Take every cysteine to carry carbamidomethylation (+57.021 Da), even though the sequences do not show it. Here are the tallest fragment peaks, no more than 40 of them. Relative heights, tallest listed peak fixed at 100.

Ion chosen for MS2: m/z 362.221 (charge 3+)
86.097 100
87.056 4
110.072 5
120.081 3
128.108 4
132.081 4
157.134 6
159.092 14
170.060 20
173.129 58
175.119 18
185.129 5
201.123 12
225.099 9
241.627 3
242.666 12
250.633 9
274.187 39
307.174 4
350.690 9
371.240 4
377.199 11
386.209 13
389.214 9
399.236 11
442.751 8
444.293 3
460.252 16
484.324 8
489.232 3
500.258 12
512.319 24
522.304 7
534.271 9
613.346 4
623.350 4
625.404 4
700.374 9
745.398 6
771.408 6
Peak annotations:
175.119 y1
274.187 y2
389.214 y3
460.252 y4
399.236 b3
512.319 b4
625.404 b5
371.240 a3
484.324 a4
157.134 internal IA-CO
185.129 internal IA
86.097 imm(L/I)
Suggested sequence: LREIIADVR
Reliability: 99%
Other candidates: n/a
Molecular formula: C47H85N15O14
Explained intensity: 48%
Observed mass: 1083.641 Da

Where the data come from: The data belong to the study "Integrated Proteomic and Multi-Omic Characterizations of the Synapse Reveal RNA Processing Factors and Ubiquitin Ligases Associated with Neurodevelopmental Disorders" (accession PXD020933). Species in the dataset: Homo sapiens and Mus musculus. Sample conditions: strain: hiPSC-derived induced neurons; material: induced neurons; time: 3 weeks; extract: postsynaptic density fraction. The protein sample was treated with trypsin for digestion. Mass spectrometer Q Exactive, fragmentation HCD.